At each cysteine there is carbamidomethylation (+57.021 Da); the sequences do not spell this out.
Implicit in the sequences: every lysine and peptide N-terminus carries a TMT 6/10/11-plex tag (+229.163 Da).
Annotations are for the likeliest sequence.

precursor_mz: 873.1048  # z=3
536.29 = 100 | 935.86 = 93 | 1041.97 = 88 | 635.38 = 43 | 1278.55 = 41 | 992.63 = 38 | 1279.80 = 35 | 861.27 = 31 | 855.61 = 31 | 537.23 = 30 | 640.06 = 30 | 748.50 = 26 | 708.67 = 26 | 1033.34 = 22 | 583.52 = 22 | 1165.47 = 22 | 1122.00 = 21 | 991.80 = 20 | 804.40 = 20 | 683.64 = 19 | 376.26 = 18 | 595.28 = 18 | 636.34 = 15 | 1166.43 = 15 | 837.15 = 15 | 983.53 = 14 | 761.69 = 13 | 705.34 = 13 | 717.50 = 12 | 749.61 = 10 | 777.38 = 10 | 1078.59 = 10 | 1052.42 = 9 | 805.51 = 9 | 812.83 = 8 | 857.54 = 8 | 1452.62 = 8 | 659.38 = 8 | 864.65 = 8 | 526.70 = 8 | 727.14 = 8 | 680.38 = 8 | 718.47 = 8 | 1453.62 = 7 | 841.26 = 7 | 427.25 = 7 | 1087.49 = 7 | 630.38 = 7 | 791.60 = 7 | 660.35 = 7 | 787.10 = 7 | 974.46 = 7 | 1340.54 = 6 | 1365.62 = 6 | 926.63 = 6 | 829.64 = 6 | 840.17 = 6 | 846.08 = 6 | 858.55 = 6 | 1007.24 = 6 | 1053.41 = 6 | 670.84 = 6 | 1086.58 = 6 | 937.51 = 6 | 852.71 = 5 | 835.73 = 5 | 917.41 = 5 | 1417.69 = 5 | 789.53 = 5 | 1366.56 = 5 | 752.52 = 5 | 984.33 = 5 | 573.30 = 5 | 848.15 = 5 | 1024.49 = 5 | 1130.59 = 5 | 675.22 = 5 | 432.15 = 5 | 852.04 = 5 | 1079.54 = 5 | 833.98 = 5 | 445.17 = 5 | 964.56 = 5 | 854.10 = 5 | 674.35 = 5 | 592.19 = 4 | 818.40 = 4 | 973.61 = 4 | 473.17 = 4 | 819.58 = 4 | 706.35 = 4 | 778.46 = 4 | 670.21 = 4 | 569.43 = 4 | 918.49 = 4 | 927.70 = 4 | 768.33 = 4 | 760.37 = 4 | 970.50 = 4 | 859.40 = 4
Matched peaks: 376.26 (y1); 536.29 (y2); 635.38 (y3); 748.50 (y4); 1078.59 (y7); 445.17 (b2); 573.30 (b3); 630.38 (b4); 777.38 (b5); 937.51 (b6); 1052.42 (b7); 1278.55 (b9); 640.06 (b9²⁺); 1365.62 (b10); 683.64 (b10²⁺); 935.86 (b15²⁺); 1041.97 (b17²⁺); 1122.00 (b18²⁺); 973.61 (y6-H2O); 427.25 (b2-H2O); 760.37 (b5-NH3); 583.52 (y8²⁺ or b8²⁺); 991.80 (b16²⁺ or y6); 1165.47 (b8 or y8); 1452.62 (b11 or y11); 537.23 (y2 iso1); 636.34 (y3 iso1); 749.61 (y4 iso1); 778.46 (b5 iso1); 1053.41 (b7 iso1); 1079.54 (y7 iso1); 1366.56 (b10 iso1)
Assignment: TNQGFCDIISSSSNELVCK
Posterior probability: 99%
Mods: only the fixed ones; Monoisotopic mass: 2616.2929 Da; Matched intensity: 54%; Protein: Ribonuclease T2-like (RNY1, Q02933); Protein's organism: Saccharomyces cerevisiae; Precursor neutral mass: 2616.293 Da; Order not shown by the fragments: T1-N2, S13-E15

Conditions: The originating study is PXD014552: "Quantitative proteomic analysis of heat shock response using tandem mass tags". The analysed material came from Saccharomyces cerevisiae. Yeast proteome changes during the heat shock response were quantified with TMT 2-plex labelling to assess the precision of peptide-level quantitation using multinotch MS3. Each labelled mix combines two conditions, was fractionated by basic-pH reversed-phase chromatography, and was analysed as a series of fractions; three such experiments were run. Sample conditions: run type: fraction series; method: TMT 2-plex, multinotch SPS-MS3, Orbitrap Fusion; fraction: super-fraction 5. Fragment m/z values are accurate only to about 0.5.